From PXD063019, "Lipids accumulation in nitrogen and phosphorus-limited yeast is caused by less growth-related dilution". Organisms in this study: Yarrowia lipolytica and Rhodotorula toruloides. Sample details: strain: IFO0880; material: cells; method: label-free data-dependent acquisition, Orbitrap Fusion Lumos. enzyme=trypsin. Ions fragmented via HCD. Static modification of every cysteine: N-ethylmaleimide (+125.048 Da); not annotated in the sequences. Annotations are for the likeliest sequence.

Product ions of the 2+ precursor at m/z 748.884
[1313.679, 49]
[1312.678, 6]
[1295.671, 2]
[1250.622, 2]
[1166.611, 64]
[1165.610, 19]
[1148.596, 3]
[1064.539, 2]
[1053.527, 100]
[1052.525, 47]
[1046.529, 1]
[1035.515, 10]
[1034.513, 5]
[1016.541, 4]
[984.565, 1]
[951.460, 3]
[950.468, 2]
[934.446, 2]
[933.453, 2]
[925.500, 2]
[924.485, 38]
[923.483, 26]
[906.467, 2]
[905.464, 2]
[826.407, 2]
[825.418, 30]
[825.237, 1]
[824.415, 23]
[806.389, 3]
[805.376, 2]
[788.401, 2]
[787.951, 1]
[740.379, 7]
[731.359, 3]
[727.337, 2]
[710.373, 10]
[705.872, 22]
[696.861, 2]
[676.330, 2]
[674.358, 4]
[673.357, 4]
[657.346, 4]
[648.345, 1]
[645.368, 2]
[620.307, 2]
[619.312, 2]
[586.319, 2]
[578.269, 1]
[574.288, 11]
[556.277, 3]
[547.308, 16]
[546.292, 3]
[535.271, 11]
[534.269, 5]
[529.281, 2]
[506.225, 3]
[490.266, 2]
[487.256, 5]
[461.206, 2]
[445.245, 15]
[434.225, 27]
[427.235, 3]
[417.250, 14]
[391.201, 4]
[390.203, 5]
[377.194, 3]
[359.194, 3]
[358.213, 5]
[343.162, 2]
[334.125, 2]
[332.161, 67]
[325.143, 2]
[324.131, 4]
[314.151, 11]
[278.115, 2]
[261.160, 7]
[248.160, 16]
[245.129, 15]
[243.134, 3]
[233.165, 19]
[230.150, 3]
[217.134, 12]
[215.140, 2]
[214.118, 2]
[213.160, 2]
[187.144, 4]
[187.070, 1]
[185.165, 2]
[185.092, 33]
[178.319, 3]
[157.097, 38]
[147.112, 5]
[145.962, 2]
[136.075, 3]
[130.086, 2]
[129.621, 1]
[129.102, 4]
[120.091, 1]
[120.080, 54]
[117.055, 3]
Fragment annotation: 120.080 imm. F; 129.102 y1-H2O; 130.086 y1-NH3; 136.075 imm. Y; 147.112 y1; 157.097 a2; 185.092 b2; 187.070 internal-GE; 214.118 internal-VN; 215.140 internal-IE-CO; 217.134 internal-PF-CO; 230.150 y2-H2O; 233.165 internal-FI-CO; 243.134 internal-IE; 245.129 internal-PF; 248.160 y2; 261.160 internal-FI; 278.115 internal-NY; 314.151 b3-H2O; 332.161 b3; 343.162 internal-EVN; 358.213 internal-PFI; 359.194 y3-H2O; 390.203 internal-FIE; 417.250 a4; 427.235 b4-H2O; 434.225 y4; 445.245 b4; 487.256 internal-PFIE; 490.266 internal-VNYL; 506.225 internal-EVNY; 546.292 a5; 547.308 y5; 556.277 b5-H2O; 574.288 b5; 673.357 b6; 696.861 y12-NH3(2+); 710.373 y6; 740.379 precursor-NH3(2+); 824.415 y7; 923.483 y8; 950.468 b8; 1034.513 y9-H2O; 1046.529 b9-NH3; 1052.525 y9; 1165.610 y10; 1312.678 y11
Rank 1: SPFIEVNYLGETK, probability 99%
PTMs: none
Neutral mass: 1495.753 Da
Termini: one end was not made by the enzyme
Stretches of unproven order: S1-P2, G10-E11